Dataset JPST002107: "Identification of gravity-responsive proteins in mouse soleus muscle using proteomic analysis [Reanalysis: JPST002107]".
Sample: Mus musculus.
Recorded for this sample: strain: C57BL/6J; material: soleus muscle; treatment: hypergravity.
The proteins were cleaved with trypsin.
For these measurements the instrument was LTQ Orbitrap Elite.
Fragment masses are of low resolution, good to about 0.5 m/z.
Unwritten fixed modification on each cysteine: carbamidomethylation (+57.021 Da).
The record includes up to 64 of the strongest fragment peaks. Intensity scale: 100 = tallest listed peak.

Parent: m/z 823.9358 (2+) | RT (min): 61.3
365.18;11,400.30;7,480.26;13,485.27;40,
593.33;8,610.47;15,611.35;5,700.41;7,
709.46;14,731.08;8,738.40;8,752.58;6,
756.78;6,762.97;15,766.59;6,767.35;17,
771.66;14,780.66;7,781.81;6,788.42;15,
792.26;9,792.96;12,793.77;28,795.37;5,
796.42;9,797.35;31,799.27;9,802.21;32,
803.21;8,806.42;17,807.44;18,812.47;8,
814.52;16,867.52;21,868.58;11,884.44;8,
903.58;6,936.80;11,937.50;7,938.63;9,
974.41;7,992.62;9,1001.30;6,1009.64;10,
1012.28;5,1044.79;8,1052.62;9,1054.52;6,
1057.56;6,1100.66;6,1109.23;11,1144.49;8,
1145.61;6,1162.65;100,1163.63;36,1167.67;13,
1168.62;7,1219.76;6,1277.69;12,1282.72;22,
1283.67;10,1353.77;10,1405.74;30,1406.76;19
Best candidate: LKGADPEETILN(deam)AFK
Reliability: 0.99
Alternatives: n/a
Explained intensity: 44%; Cleavages seen: 9 of 14; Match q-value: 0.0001; Protein: Myosin regulatory light chain 2, ventricular/cardiac muscle isoform (Myl2, P51667); Position in protein: 90-104; Species: Mus musculus; Measured neutral mass: 1645.857 Da; Residues whose order the peaks leave open: G3-A4, P6-E8, T9-I10, F14-K15
Marked peaks: 365.18 y(3), 480.26 y(4), 485.27 b(5), 593.33 y(5), 767.35 y(14)^2, 807.44 y(7), 812.47 a(8), 1054.52 b(10), 1162.65 y(10), 1163.63 y(10) 13C, 1167.67 b(11), 1168.62 b(11) 13C, 1277.69 y(11), 1282.72 b(12), 1283.67 b(12) 13C, 1353.77 b(13), 1405.74 y(13), 1406.76 y(13) 13C